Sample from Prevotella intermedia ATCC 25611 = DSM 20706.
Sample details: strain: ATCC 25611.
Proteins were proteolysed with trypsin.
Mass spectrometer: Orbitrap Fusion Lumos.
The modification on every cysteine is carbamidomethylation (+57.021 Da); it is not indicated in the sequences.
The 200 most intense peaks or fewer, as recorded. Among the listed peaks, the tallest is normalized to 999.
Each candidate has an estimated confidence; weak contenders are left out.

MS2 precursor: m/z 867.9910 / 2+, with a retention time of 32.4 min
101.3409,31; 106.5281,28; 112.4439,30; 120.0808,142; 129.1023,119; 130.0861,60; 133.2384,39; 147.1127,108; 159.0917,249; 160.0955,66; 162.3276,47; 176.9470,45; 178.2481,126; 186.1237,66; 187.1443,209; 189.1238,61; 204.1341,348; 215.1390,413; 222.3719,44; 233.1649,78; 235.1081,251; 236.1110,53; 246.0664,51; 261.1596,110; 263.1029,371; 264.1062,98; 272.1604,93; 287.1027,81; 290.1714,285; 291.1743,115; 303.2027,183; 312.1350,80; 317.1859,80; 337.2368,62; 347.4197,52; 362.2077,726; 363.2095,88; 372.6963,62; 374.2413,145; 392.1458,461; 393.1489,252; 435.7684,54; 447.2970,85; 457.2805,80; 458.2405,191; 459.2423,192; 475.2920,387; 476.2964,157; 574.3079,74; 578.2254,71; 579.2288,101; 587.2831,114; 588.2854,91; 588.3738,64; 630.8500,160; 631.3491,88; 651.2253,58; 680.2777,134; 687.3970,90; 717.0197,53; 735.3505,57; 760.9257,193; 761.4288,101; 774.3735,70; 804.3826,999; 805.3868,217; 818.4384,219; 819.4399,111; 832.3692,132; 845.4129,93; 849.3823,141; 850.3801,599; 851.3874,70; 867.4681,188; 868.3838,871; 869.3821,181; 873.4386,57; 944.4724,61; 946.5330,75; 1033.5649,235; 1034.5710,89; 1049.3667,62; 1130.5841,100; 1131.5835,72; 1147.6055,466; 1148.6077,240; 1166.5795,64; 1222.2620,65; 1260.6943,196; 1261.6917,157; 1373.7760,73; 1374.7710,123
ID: TLFLINSKSSAAQAVGK
Probability: 99%
Modified residues: none; Molecular formula: C77H131N21O24; Monoisotopic mass: 1733.9676 Da; Precursor mass error: -0.1 ppm; Share of listed intensity explained: 43%; Backbone bonds with an ion: 11 of 16; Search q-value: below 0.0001; Measured neutral mass: 1733.967 Da
What each peak is: b(3) 362.21, y(12) 1147.61, b(2) 215.14, b(4) 475.29, y(2) 204.13, y(12) M+1 1148.61, y(11) 1033.56, y(9) 818.44, a(2) 187.14, y(13) 1260.69, y(15)++ 760.93, y(3) 303.20, y(13)++ 630.85, y(13) M+1 1261.69, b(4) M+1 476.30, y(4) 374.24, immonium F 120.08, y(1)-H2O 129.10, y(9) M+1 819.44, internal-LF 261.16, y(1) 147.11, y(15)++ M+1 761.43, y(12)-NH3 1130.58, y(14)++ 687.40, y(11) M+1 1034.57, b(3) M+1 363.21, y(13)++ M+1 631.35, a(4) 447.30, b(4)-H2O 457.28, internal-LF-CO 233.16, y(10) 946.53, y(12)++ 574.31, y(14) 1373.78, y(12)-NH3 M+1 1131.58, y(2)-H2O 186.12, b(5) 588.37, y(1)-NH3 130.09